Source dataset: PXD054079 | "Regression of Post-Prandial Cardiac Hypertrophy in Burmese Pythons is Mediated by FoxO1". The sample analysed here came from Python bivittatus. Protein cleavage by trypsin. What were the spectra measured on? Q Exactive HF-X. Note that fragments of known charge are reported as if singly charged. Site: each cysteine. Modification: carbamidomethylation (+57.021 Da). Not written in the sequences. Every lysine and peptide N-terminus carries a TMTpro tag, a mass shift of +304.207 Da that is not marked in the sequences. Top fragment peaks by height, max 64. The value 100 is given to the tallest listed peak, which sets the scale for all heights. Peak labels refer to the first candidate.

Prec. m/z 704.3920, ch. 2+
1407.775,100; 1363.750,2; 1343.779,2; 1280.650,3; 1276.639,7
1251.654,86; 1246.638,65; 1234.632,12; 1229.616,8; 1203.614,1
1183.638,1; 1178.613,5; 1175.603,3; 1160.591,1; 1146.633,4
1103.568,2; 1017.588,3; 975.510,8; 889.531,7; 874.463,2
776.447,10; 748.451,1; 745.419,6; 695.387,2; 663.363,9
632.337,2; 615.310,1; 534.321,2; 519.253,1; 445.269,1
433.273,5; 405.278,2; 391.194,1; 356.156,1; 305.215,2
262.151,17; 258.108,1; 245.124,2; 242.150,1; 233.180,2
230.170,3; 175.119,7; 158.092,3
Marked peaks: 175.119 is y1 +R, 262.151 is y2 +S, 391.194 is y3 +E, 519.253 is y4 +Q, 632.337 is y5 +L, 745.419 is y6 +I, 874.463 is y7 +E, 975.510 is y8 +T, 433.273 is b1 +Q, 534.321 is b2 +T, 663.363 is b3 +E, 776.447 is b4 +I, 889.531 is b5 +L, 1017.588 is b6 +Q, 1146.633 is b7 +E, 158.092 is y1-NH3, 245.124 is y2-NH3, 615.310 is y5-NH3, 405.278 is a1, 748.451 is a4, 695.387 is precursor-H2O^2, 1407.775 is precursor, 305.215 is whole tag
Candidate: QTEILQESR
Match confidence: firm
Modifications: only the fixed ones; Error: +0.3 ppm; Explained intensity: 49%; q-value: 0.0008; Protein match: Tubulin-specific chaperone A (TBCA, A0A9F2WF39); Organism: Python bivittatus; Residues the ladder does not order: none